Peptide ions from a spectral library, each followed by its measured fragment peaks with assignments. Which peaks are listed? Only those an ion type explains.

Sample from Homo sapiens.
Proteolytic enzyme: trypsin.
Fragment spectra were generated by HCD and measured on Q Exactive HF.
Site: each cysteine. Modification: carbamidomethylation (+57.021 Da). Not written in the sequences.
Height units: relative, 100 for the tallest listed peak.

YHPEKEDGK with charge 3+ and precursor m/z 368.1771
129.102[82](y1-18) 130.086[19](y1-17) 136.076[74](imm. Y) 147.113[17](y1) 186.124[16](y2-18) 187.108[7](y2-17) 199.108[35](PE-28 internal) 204.134[72](y2) 227.102[21](PE internal) 235.119[14](HP internal)
240.136[24](EK-18 internal) 258.145[6](EK internal) 273.135[50](a2) 301.129[100](b2) 302.097[1](EDG internal) 313.821[2](y8^3+) 319.161[26](y3) 346.151[10](HPE-18 internal) 355.159[3](KED-18 internal) 364.161[1](HPE internal)
373.173[12](KED internal) 387.187[5](EKE internal) 392.694[4](y7-18^2+) 398.183[2](b3) 401.701[16](y7^2+) 430.194[23](y4-18) 448.204[24](y4) 461.226[1](y8-18^2+) 470.227[1](y8^2+) 502.211[6](EKED internal)
527.225[3](b4) 558.286[5](y5-18) 576.299[25](y5) 599.266[17](PEKED internal) 656.288[4](PEKEDG internal) 687.329[14](y6-18) 705.341[27](y6) 784.383[2](y7-18) 802.396[9](y7)
Certainty: confident

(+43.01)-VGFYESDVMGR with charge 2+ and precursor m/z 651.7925
120.081[96](imm. F) 136.076[39](imm. Y) 143.082[30](b1) 158.093[4](y1-17) 172.108[1](a2) 175.119[11](y1) 177.103[13](GF-28 internal) 200.103[44](b2) 205.097[4](GF internal) 215.114[5](y2-17)
232.140[13](y2) 265.118[7](YE-28 internal) 283.143[14](FY-28 internal) 293.113[14](YE internal) 302.135[4](SDV internal) 311.139[2](FY internal) 319.176[23](a3) 332.109[2](ESD internal) 346.154[8](y3-17) 347.171[19](b3)
363.180[13](y3) 368.160[5](GFY internal) 380.145[1](YES internal) 431.179[3](ESDV internal) 462.249[47](y4) 495.173[4](YESD internal) 497.205[1](GFYE internal) 577.276[11](y5) 647.280[1](y6-17) 664.307[60](y6)
775.339[13](y7-18) 776.331[3](y7-17) 793.350[72](y7) 938.403[3](y8-18) 939.386[4](y8-17) 956.413[100](y8) 1103.480[7](y9) 1160.504[73](y10)
Certainty: fairly confident

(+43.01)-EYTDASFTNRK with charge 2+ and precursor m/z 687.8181
120.081[27](imm. F) 129.102[48](y1-18) 130.087[12](y1-17) 136.076[99](imm. Y) 145.061[28](a1) 147.113[22](y1) 159.077[3](AS internal) 173.056[100](b1) 187.071[5](DA internal) 217.082[14](TD internal)
237.123[18](YT-28 internal) 247.108[14](YT-18 internal) 265.117[32](YT internal) 288.118[9](TDA internal) 303.216[4](y2) 336.120[35](b2) 362.135[14](YTD-18 internal) 376.707[4](y6^2+) 380.145[19](YTD internal) 400.229[4](y3-17)
412.226[9](y7^2+) 417.258[12](y3) 419.157[10](b3-18) 437.169[4](b3) 469.738[5](y8^2+) 518.304[30](y4) 520.263[15](y9^2+) 534.189[3](b4-18) 552.194[5](b4) 601.797[12](y10^2+)
623.238[3](b5) 665.373[44](y5) 734.392[3](y6-18) 735.378[12](y6-17) 752.404[96](y6) 823.441[88](y7) 920.457[5](y8-18) 921.446[5](y8-17) 938.468[94](y8) 1021.512[5](y9-18)
1022.491[3](y9-17) 1039.515[72](y9) 1202.572[25](y10)
Certainty: fairly confident

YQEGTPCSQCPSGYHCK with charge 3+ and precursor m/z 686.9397
129.103[4](y1-18) 131.082[3](GT-28 internal) 133.043[18](imm. C(cam)) 136.076[100](imm. Y) 147.113[3](y1) 159.077[2](GT internal) 198.088[1](SQ-18 internal) 216.098[4](SQ internal) 224.104[4](PSG-18 internal) 230.096[12](PC-28 internal)
242.113[2](PSG internal) 258.091[15](PC internal) 264.135[1](a2) 270.108[5](EGT-18 internal) 275.104[11](b2-17) 288.118[3](EGT internal) 289.131[1](y2-18) 292.129[31](b2) 298.098[8](HC internal) 307.143[21](y2)
315.128[2](QEG internal) 327.113[1](PCS-18 internal) 345.122[6](PCS internal) 358.115[1](CSQ-18 internal) 376.128[3](CSQ internal) 404.146[2](b3-17) 405.177[2](PSGY internal) 421.171[5](b3) 424.689[5](y7^2+) 444.202[22](y3)
473.182[9](PCSQ internal) 542.236[9](PSGYH internal) 561.227[4](b5-18) 579.240[6](b5) 607.264[4](y4) 633.214[5](PCSQC internal) 664.285[10](y5) 702.268[6](PSGYHC internal) 731.790[1](y12-18^2+) 732.282[1](y12-17^2+)
740.792[20](y12^2+) 751.318[12](y6) 818.314[3](b7-18) 830.358[5](y7-18) 848.371[68](y7) 990.385[4](y8-18) 991.375[6](y8-17) 1008.401[22](y8) 1118.450[1](y9-18) 1119.434[8](y9-17)
1136.461[4](y9) 1223.490[18](y10) 1480.576[7](y12)
Certainty: confident

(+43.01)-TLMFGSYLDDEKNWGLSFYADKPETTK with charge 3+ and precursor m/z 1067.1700
120.081[8](imm. F) 129.103[9](y1-18) 136.076[8](imm. Y) 145.061[5](b1) 147.113[4](y1) 159.092[7](imm. W) 207.113[3](SF-28 internal) 217.137[4](LM-28 internal) 227.103[2](PE internal) 230.151[2](a2)
235.108[2](SF internal) 240.135[100](b2-18) 245.133[3](LM internal) 248.161[3](y2) 251.124[6](MF-28 internal) 258.145[60](b2) 274.120[2](FGS-18 internal) 279.117[3](MF internal) 290.114[3](GSY-18 internal) 292.131[3](FGS internal)
308.126[2](GSY internal) 328.148[3](PET internal) 336.137[3](MFG internal) 349.209[7](y3) 350.136[2](YAD internal) 361.191[6](a3) 389.185[42](b3) 398.173[2](SFY internal) 478.250[3](y4) 526.767[3](y9^2+)
536.253[11](b4) 557.293[6](y5-18) 575.304[47](y5) 593.275[5](b5) 600.309[2](y10^2+) 643.816[2](y11^2+) 662.295[3](b6-18) 685.389[5](y6-18) 703.399[30](y6) 818.427[11](y7)
825.364[2](b7-18) 871.447[2](y8-18) 889.462[17](y8) 942.975[3](y16^2+) 1007.498[4](y17^2+) 1052.526[18](y9) 1065.005[3](y18^2+) 1122.529[5](y19^2+) 1179.080[4](y20^2+) 1182.568[2](y10-17)
1199.597[11](y10) 1260.598[3](y21^2+) 1268.612[2](y11-18) 1286.628[19](y11) 1304.124[3](y22^2+) 1323.632[3](y23-18^2+) 1332.630[12](y23^2+) 1397.656[4](y24-17^2+) 1399.705[5](y12) 1406.166[8](y24^2+)
1456.735[16](y13) 1471.690[2](y25^2+) 1557.696[2](b13) 1642.811[7](y14) 1756.874[5](y15)
Certainty: fairly confident